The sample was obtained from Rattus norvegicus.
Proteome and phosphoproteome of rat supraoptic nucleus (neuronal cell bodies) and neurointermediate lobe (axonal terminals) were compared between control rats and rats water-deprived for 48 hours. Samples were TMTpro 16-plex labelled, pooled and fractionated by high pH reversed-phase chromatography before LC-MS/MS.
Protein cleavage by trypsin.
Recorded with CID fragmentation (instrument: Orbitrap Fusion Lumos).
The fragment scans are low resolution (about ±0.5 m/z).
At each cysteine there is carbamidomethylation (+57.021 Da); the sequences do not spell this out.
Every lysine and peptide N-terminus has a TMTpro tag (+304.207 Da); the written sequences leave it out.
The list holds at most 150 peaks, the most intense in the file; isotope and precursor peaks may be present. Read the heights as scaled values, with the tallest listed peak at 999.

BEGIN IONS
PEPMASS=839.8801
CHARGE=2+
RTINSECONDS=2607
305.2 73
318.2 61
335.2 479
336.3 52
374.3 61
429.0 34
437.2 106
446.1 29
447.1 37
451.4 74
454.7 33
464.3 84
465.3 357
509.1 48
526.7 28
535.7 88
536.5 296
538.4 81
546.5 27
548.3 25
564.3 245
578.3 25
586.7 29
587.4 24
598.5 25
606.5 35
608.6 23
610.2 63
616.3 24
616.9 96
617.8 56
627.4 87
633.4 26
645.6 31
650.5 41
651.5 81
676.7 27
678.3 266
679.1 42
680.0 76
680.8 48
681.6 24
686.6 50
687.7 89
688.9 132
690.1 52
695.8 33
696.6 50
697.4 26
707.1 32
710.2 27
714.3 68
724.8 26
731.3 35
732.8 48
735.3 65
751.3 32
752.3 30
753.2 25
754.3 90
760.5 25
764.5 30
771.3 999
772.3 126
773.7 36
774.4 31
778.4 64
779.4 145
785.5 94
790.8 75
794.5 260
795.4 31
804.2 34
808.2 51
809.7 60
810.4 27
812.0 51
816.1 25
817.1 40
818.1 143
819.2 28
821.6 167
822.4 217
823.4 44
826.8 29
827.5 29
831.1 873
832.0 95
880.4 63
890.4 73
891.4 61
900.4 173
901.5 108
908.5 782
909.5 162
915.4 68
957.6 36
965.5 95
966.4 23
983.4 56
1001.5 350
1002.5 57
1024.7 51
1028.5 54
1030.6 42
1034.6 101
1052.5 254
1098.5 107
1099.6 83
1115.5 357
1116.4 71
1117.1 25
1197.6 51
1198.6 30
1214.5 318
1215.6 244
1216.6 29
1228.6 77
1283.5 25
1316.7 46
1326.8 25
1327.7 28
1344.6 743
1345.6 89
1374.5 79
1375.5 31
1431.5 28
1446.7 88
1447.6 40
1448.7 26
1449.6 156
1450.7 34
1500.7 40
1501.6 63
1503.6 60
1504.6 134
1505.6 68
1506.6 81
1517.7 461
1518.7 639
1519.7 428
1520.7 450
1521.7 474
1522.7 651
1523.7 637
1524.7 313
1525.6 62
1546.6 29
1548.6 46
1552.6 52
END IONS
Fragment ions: 318.2 (y2-NH3), 335.2 (y2), 437.2 (a1), 464.3 (y3), 465.3 (b1), 536.5 (a2), 564.3 (b2), 627.4 (y4), 650.5 (a3), 678.3 (b3), 714.3 (y5), 754.3 (y6-NH3), 771.3 (y6), 772.3 (y6 iso1), 779.4 (b4), 831.1 (prec-H2O(2+)), 890.4 (b5-H2O), 900.4 (y7), 901.5 (y7 iso1), 908.5 (b5), 909.5 (b5 iso1), 965.5 (b6), 966.4 (b6 iso1), 983.4 (y8-H2O), 1001.5 (y8), 1002.5 (y8 iso1), 1034.6 (b7-H2O), 1052.5 (b7), 1098.5 (y9-NH3), 1099.6 (y9-NH3 iso1), 1115.5 (y9), 1116.4 (y9 iso1), 1214.5 (y10), 1215.6 (b8), 1216.6 (b8 iso1), 1327.7 (b9-NH3), 1344.6 (b9), 1345.6 (b9 iso1), 1504.6 (b10), 1505.6 (b10 iso1)
Likeliest peptide: CVNTEGSYECR
ID confidence: confident, 99%
Elemental formula: C61[13C]7H108N18[15N]2O25S2
Theoretical neutral mass: 1677.7411 Da
Precursor mass error: +2.7 ppm
Backbone bonds with an ion: 10 of 10
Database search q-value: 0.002
Protein match: Protein disulfide isomerase Creld1 (Creld1, Q4V7F2)
Precursor neutral mass: 1677.746 Da
Residues the ladder does not order: none